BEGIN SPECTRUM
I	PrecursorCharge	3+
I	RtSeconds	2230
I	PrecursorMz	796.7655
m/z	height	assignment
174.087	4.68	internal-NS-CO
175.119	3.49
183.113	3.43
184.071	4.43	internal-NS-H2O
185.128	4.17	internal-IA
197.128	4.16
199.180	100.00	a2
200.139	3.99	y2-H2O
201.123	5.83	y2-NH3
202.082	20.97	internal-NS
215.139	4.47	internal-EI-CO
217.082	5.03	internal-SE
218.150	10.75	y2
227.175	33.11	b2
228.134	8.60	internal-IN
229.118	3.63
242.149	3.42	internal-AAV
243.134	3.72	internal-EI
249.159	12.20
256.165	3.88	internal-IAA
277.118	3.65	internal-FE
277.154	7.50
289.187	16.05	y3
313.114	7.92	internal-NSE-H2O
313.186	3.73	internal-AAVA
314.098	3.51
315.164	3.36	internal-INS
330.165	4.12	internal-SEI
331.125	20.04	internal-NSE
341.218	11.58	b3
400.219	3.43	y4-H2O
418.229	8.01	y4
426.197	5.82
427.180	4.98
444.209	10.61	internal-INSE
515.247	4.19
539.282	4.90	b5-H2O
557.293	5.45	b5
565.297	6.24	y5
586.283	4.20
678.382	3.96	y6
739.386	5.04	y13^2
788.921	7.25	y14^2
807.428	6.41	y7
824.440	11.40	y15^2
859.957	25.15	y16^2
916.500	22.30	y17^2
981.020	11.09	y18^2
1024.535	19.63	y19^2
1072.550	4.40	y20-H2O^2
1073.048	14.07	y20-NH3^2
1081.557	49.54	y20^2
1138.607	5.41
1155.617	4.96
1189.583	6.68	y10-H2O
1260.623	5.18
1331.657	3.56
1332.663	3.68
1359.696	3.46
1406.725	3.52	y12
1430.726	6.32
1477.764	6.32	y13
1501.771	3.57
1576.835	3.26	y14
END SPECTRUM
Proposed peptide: LINSEIAAVAAKREDELFEAAK
Posterior probability: 99%
PTMs: none | Error: +2.1 ppm | Share of listed intensity explained: 85% | Cleavages seen: 15 of 21 | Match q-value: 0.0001 | Protein: Pyridoxal 5'-phosphate synthase subunit PdxS (pdxS, C7GBJ9) | Organism: Roseburia intestinalis | Neutral mass: 2387.275 Da | Stretches of unproven order: A11-D15, A21-K22

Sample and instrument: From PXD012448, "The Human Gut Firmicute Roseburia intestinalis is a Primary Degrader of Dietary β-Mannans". Material from Roseburia intestinalis L1-82 was analysed. Recorded for this sample: strain: L1-82; genome: PRJNA30005; medium: YCFA with 0.5% glucose; time: mid-exponential phase. The enzyme used for digestion was trypsin. Spectra from Q Exactive, fragmentation method HCD.